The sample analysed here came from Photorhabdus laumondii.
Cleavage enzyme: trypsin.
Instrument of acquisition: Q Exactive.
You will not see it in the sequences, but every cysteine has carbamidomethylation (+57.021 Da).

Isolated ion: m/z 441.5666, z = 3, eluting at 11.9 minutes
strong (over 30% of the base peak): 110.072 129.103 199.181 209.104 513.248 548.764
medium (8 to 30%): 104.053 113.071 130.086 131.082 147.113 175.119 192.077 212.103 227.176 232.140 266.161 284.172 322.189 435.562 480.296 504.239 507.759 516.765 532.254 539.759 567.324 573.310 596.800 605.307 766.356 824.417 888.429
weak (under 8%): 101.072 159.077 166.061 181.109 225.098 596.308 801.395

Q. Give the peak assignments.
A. 147.113 y_1 +K; 284.172 y_2 +H; 480.296 y_4 +PV; 567.324 y_5 +S; 801.395 y_7 +SM[Oxidation]; 888.429 y_8 +S; 513.248 y_9^2 +H; 548.764 y_10^2 +A; 605.307 y_11^2 +L; 227.176 b_2 +LL; 129.103 y_1-H2O; 130.086 y_1-NH3; 266.161 y_2-H2O; 232.140 y_4-NH3^2; 824.417 y_8-CH4SO; 504.239 y_9-H2O^2; 516.765 y_10-CH4SO^2; 539.759 y_10-H2O^2; 573.310 y_11-CH4SO^2; 596.308 y_11-H2O^2; 596.800 y_11-NH3^2; 199.181 a_2; 435.562 p-H2O^3; 181.109 int(AH-CO); 209.104 int(AH); 225.098 int(HS); 322.189 int(LAH); 104.053 immonium M; 110.072 immonium H

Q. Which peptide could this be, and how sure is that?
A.
* LLAHSSM[Oxidation]SPVHK (99%)

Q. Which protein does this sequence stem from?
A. Periplasmic oligopeptide-binding protein OppA (oppA, A0A6L9JM17), residues 186 to 197.

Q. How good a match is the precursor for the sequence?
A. Since the calculated m/z is 441.5677, the error works out to -2.5 ppm.